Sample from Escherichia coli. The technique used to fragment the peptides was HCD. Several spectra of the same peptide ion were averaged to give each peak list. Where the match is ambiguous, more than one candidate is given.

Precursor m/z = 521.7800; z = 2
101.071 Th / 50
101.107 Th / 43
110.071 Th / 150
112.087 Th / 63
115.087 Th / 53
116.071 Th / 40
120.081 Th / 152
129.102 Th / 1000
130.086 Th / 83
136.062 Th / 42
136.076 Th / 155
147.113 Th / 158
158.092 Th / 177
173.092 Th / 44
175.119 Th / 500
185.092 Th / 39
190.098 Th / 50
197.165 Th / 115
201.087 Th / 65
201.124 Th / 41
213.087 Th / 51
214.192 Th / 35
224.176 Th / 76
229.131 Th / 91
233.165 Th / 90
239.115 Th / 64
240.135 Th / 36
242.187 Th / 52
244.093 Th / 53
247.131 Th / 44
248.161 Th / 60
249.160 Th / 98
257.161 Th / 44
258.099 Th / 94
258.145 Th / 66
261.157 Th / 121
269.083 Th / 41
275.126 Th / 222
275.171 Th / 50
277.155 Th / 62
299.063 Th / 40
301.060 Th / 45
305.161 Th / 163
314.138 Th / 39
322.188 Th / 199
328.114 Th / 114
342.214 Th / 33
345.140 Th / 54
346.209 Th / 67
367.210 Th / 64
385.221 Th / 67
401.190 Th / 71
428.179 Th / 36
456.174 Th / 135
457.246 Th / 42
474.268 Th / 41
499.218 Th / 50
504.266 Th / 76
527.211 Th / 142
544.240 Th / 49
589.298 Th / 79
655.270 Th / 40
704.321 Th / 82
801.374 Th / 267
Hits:
1. KLPDDQAQK: 99%
Modifications: none; Formula: C44H75N13O16; Calculated monoisotopic mass: 1041.5455 Da; Bonds covered: 7 of 8
What each peak is:
mz,ion
129.102,y1-H2O
801.374,y7
147.113,y1
527.211,int. PDDQA
456.174,int. PDDQ
328.114,int. PDD
130.086,y1-NH3
704.321,y6
589.298,y5
224.176,b2-H2O
401.190,y7^2+
346.209,y3
258.145,y2-NH3
242.187,b2
275.171,y2
101.071,immonium Q
257.161,y2-H2O
101.107,a1
457.246,y4-NH3
474.268,y4
655.270,int. PDDQAQ
214.192,a2